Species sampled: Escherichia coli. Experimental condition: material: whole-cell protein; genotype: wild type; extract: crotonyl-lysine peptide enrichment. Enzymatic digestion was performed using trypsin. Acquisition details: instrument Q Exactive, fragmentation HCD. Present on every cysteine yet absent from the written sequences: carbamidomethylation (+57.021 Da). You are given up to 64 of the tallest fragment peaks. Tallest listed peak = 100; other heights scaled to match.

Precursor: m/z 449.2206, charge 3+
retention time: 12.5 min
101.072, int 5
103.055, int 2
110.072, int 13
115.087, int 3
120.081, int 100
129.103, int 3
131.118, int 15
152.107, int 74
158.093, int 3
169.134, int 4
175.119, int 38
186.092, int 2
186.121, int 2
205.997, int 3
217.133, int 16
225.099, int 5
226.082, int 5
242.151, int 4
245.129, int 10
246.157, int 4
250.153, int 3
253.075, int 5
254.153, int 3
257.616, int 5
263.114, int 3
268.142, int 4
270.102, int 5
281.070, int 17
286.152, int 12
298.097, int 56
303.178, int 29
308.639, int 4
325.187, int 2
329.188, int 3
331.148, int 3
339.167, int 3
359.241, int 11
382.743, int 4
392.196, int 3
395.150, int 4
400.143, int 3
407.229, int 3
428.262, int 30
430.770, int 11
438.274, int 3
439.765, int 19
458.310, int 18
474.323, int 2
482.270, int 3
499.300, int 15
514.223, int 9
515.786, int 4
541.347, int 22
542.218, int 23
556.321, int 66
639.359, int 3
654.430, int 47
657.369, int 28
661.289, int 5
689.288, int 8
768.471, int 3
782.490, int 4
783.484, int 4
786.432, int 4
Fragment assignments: 101.072 (immonium Q), 110.072 (immonium H), 120.081 (immonium F), 158.093 (y1-NH3+), 175.119 (y1+), 217.133 (internal PF-CO), 245.129 (internal PF), 250.153 (y3++), 254.153 (internal GK[Crotonyl]), 270.102 (a2+), 286.152 (y2-NH3+), 298.097 (b2+), 303.178 (y2+), 325.187 (internal K[Crotonyl]Q), 329.188 (y5++), 392.196 (internal PFF), 395.150 (b3+), 482.270 (y3-NH3+), 499.300 (y3+), 514.223 (a4+), 542.218 (b4+), 556.321 (y4+), 639.359 (y5-H2O+), 657.369 (y5+), 661.289 (a5+), 689.288 (b5+), 786.432 (y6-H2O+)
Sequence: CHPFFTGK[Crotonyl]QR (firm, 99%)
Modifications: crotonylation on K8
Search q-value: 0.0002
Protein: Large ribosomal subunit protein bL31 (rpmE, P0A7N0)
Residues: 40-49
Observed mass: 1344.640 Da